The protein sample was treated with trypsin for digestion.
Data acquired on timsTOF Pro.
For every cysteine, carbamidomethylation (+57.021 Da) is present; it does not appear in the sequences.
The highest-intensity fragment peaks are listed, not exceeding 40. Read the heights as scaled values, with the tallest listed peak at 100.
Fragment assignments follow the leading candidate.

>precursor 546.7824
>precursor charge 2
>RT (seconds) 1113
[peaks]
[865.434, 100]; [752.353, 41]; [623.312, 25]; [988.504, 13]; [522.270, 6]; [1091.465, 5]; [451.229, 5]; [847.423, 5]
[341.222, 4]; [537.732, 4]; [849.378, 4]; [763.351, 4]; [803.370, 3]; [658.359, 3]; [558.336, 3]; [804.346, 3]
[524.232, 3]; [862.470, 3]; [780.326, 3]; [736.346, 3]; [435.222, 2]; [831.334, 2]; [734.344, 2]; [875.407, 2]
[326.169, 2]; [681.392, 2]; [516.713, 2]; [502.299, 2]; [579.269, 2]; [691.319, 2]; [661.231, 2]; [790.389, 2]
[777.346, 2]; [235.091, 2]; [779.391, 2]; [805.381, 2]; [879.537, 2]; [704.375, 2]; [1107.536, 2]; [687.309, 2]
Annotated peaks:
- b3, 341.22
- y3, 451.23
- y4, 522.27
- y5, 623.31
- y6-H2O, 734.34
- y6, 752.35
- y7-H2O, 847.42
- y7, 865.43
Top hit: NIIETAFER (confident)
Modified residues: none; Theoretical neutral mass: 1091.5611 Da; Mass error: -9.9 ppm; Share of listed intensity explained: 67%; Backbone bonds with an ion: 5 of 8; Observed mass: 1091.550 Da; Termini: one end was not made by the enzyme; Stretches of unproven order: N1-I2, F7-R9